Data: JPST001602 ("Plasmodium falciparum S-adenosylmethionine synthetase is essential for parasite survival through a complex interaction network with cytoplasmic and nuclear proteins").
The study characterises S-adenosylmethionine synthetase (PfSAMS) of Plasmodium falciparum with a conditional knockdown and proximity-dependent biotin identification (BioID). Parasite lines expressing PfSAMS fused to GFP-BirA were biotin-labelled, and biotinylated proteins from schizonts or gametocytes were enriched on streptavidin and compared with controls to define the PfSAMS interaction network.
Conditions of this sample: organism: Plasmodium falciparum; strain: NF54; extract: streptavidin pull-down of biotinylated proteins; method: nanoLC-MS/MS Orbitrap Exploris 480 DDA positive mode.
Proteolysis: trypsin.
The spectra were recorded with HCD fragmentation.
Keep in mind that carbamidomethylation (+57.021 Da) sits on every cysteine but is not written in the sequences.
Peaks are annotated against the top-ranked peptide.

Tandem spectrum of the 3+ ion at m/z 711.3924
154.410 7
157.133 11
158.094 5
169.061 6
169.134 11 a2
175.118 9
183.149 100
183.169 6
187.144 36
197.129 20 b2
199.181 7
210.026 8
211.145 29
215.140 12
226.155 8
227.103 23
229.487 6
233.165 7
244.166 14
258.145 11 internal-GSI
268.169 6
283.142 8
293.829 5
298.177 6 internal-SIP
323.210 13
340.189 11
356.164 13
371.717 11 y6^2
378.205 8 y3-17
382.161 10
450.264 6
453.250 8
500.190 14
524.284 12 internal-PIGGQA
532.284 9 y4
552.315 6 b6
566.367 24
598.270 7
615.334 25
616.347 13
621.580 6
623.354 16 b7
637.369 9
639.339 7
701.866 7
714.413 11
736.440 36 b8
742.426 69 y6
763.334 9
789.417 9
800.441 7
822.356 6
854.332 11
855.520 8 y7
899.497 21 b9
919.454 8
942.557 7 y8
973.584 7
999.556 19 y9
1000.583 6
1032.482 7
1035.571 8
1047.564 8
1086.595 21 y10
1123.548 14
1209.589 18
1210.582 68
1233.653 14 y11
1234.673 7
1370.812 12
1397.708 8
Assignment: VPIGGQALYFSGSIPLHFTK 99%
Modified residues: none; Elemental formula: C102H154N24O26; Mass error: +4.1 ppm; Bonds covered: 11 of 19; Precursor neutral mass: 2131.155 Da